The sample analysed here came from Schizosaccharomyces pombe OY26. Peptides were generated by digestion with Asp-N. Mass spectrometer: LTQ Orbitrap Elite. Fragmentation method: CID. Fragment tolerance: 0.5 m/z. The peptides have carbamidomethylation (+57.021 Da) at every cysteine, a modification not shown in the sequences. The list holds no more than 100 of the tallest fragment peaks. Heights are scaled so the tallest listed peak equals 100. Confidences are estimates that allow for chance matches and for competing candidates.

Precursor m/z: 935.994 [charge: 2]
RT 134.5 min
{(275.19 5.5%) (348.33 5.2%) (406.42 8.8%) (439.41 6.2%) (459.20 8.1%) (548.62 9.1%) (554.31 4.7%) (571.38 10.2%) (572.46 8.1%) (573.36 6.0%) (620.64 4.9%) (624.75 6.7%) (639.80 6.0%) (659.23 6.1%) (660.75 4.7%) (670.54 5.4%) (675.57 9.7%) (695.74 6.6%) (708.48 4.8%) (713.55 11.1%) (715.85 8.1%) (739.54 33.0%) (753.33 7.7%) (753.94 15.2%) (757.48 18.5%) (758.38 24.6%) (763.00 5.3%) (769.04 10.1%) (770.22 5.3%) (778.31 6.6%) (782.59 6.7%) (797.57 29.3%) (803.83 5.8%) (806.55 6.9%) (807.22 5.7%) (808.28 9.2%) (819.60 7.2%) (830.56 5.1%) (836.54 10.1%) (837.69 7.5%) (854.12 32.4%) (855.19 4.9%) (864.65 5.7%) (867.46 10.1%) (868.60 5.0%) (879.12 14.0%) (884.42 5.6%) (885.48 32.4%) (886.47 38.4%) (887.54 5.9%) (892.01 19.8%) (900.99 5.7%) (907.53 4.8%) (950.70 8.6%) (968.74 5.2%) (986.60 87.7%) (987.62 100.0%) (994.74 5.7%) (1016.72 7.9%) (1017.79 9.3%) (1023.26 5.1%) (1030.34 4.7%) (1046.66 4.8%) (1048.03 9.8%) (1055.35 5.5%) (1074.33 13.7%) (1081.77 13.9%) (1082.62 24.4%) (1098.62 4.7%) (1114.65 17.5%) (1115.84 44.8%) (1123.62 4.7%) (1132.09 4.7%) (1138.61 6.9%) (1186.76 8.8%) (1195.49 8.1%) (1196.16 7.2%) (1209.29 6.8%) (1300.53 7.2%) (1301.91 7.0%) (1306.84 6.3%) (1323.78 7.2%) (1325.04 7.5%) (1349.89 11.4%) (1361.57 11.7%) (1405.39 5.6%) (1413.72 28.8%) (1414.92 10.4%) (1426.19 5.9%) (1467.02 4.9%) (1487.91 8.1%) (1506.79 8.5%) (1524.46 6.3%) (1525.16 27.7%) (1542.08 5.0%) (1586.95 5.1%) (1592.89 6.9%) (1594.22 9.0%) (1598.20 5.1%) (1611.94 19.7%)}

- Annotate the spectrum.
  y3 +SLE 348.33 | y9 986.60 | y10 +Q 1114.65 | y12 +LW 1413.72 | b6 571.38 | b7 +W 757.48 | b8 +Q 885.48 | b12 1323.78 | b7-H2O 739.54 | b8-H2O 867.46 | b14-NH3 1506.79 | b15-H2O 1592.89

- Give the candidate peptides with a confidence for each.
  1) DTLGALWQPVLETVSLE (prob. 99%)

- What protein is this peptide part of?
  Chromatin structure-remodeling complex subunit sfh1 (sfh1, Q9USM3), residues 284 to 300.

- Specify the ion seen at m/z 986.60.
  m/z 986.60 is identified as y9, representing the last 9 residues (PVLETVSLE), charge 1+.

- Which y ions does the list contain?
  y3, y9, y10 and y12.

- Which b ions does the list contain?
  b6, b7, b8 and b12.